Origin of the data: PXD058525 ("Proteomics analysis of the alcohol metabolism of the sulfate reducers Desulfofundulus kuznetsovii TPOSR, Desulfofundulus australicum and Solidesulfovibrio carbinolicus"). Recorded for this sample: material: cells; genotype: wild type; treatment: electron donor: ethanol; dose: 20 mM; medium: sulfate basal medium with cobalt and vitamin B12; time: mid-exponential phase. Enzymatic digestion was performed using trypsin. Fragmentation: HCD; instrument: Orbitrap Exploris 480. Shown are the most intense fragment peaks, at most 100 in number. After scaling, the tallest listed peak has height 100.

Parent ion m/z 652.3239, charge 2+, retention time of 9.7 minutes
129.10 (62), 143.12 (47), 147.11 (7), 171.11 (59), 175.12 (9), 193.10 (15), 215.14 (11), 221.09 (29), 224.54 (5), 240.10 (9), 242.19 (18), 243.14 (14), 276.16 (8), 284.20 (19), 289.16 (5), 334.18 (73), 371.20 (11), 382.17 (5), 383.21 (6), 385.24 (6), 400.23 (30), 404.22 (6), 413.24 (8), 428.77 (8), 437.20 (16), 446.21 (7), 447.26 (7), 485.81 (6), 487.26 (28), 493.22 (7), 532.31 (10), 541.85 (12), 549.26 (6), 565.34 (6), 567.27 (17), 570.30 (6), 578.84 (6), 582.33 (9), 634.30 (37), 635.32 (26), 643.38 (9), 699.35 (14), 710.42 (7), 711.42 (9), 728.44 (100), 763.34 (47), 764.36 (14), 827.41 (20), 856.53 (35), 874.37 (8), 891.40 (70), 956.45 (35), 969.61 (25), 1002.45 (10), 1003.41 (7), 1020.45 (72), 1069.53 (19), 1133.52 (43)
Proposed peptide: AVIEQEM(ox)SPQR (confidence 99%)
Elemental formula: C53H90N16O20S
Calculated monoisotopic mass: 1302.6238 Da
Precursor mass error: +7.2 ppm
Explained intensity: 56%
Bonds covered: 8 of 10
Protein match: Tryptophan synthase beta chain (trpB, A0A4P6HJQ9)
Measured neutral mass: 1302.633 Da
Order not fixed by the main ion series: A1-V2, P9-Q10
Labelled peaks:
1020.45 y8
891.40 y7
171.11 b2
143.12 a2
763.34 y6
1133.52 y9
634.30 y5
956.45 y8-CH4SO
400.23 y3
487.26 y4
827.41 y7-CH4SO
284.20 b3
1069.53 y9-CH4SO
567.27 y9²⁺
437.20 y7-H2O²⁺
699.35 y6-CH4SO
243.14 int IE
215.14 int IE-CO
371.20 int IEQ
1002.45 y8-H2O
175.12 y1
874.37 y7-NH3
413.24 b4
1003.41 y8-NH3
446.21 y7²⁺
570.30 y5-CH4SO
385.24 a4
383.21 y3-NH3
382.17 y6²⁺
Apparently also in the isolation window: GYILKPVKQEK, charge 2, m/z 651.90; its peaks: y1 147.11, b2 221.09, y2 276.16, b3 334.18, y3 404.22, b4 447.26, y4 532.31, y6 728.44, y7 856.53